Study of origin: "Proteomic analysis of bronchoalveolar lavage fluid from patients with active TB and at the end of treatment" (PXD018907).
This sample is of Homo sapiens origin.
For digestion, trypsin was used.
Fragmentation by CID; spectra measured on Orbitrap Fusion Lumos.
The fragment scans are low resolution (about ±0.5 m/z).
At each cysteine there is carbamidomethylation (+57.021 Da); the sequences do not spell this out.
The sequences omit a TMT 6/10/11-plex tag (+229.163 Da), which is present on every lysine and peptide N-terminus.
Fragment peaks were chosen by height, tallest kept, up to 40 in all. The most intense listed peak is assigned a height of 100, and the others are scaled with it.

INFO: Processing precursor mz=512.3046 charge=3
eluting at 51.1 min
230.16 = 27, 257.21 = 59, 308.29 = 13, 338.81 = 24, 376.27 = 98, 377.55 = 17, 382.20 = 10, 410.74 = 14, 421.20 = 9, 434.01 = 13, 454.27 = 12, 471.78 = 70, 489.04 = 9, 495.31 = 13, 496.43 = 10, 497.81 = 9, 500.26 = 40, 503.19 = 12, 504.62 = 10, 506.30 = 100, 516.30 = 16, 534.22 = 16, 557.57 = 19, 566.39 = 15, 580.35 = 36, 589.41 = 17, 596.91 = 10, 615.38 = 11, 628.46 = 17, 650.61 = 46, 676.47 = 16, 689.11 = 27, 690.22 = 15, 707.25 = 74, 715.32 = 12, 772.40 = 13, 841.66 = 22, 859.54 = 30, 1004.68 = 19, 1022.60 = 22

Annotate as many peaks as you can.
376.27 y1 +K
257.21 y2 2+ +H
676.47 y3 +Y
338.81 y3 2+
382.20 y4 2+ +S
410.74 y5 2+ +G
454.27 y6 2+ +S
596.91 y9 2+ +ITA
628.46 b4
772.40 b6 +SG
859.54 b7 +S
1022.60 b8 +Y
580.35 b9 2+ +H
495.31 y2-H2O
506.30 precursor-H2O 3+

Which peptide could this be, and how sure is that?
LITASGSYHK
Probability correct: 0.99

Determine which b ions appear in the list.
b4, b6, b7, b8 and b9.